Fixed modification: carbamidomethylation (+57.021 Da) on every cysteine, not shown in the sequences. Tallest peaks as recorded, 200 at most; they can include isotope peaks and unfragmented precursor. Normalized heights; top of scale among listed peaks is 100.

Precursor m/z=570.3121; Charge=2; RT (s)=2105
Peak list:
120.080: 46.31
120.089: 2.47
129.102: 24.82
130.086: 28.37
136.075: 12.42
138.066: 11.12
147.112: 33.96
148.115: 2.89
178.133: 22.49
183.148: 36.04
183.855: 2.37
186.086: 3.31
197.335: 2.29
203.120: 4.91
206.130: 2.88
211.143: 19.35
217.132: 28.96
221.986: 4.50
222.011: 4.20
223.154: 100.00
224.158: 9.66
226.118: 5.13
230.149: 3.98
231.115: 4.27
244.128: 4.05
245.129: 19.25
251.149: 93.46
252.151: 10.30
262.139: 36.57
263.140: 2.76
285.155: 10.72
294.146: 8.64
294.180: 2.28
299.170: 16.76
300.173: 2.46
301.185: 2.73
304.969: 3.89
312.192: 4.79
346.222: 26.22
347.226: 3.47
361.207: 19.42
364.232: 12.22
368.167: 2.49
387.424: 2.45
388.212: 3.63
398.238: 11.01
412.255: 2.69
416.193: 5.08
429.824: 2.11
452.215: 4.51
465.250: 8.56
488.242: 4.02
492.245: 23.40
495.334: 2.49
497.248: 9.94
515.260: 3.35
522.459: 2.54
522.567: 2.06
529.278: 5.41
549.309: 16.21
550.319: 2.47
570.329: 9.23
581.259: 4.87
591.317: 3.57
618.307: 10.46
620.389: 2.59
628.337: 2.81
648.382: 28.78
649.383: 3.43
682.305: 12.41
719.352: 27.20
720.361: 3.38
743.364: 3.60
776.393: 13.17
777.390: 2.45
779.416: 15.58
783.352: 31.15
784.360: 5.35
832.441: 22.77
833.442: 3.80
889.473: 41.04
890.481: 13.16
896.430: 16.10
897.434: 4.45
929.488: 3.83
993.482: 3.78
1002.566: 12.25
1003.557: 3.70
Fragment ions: y1-H2O = 129.102, y1-NH3 = 130.086, y1 = 147.112, y1 isotope = 148.115, int. GQ = 186.086, int. VM-CO = 203.120, a2 = 223.154, a2 isotope = 224.158, int. VM = 231.115, y2-H2O = 244.128, b2 = 251.149, b2 isotope = 252.151, y2 = 262.139, y2 isotope = 263.140, int. GQV = 285.155, int. IGQ = 299.170, int. IGQ isotope = 300.173, b3-H2O = 346.222, b3-H2O isotope = 347.226, y3 = 361.207, b3 = 364.232, int. IGQV = 398.238, int. LIGQ = 412.255, int. GQVM = 416.193, y4 = 492.245, b5 = 549.309, y5 = 591.317, b6 = 648.382, b6 isotope = 649.383, y7 = 776.393, y7 isotope = 777.390, b7 = 779.416, y8 = 889.473, y8 isotope = 890.481, y9 = 1002.566
Peptide call: HLIGQVMVDK, probability 99%
Modifications: none; Chemical formula: C50H86N14O14S; Intensity explained: 58%; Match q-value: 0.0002; From protein: tRNA (guanine(37)-N(1))-methyltransferase (Trmt5, Q9D0C4); Position in protein: 213-222

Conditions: The sample is from Mus musculus. Experimental condition: material: male germ cells; fraction: fraction 3. The digest was prepared with trypsin. Precursors were fragmented using HCD; instrument: Q Exactive HF.